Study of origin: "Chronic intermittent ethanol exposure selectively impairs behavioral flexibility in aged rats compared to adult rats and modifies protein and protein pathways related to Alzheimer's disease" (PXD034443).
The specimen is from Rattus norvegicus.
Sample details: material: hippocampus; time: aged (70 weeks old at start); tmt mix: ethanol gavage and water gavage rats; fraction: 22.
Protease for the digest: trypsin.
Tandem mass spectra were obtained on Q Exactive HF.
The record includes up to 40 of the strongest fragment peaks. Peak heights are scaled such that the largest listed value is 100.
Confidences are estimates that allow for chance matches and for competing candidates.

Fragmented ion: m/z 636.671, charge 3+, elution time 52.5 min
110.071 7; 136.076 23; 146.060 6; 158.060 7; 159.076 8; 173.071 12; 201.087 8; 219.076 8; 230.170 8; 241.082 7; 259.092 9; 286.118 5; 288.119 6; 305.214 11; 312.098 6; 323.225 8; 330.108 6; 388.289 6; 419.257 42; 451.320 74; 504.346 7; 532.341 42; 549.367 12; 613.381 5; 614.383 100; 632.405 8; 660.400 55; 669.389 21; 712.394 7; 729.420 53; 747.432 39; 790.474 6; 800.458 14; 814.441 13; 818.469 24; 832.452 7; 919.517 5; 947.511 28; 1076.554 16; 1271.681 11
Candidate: [+304.2071]-NLQSAEEW[+31.9898]YK[+304.2071]
Est. probability: 90%
Modifications: a TMTpro tag on the N-terminus, dioxidation on W8 and a TMTpro tag on K10
Formula: C73[13C]14H132N16[15N]4O27
Matched intensity: 82%
Bonds covered: 9 of 9
Organism: Rattus norvegicus
Neutral mass: 1906.991 Da
Annotated peaks: 451.320 is y1 +K[+304.2071] | 614.383 is y2 +Y | 832.452 is y3 +W[+31.9898] | 419.257 is b1 +[+304.2071]-N | 532.341 is b2 +L | 660.400 is b3 +Q | 747.432 is b4 +S | 818.469 is b5 +A | 947.511 is b6 +E | 1076.554 is b7 +E | 814.441 is y3-H2O | 729.420 is b4-H2O | 800.458 is b5-H2O | 504.346 is a2 | 632.405 is a3 | 790.474 is a5 | 919.517 is a6 | 159.076 is internal SA | 201.087 is internal AE | 241.082 is internal EE-H2O | 259.092 is internal EE | 288.119 is internal SAE | 136.076 is imm. Y | 305.214 is cleaved tag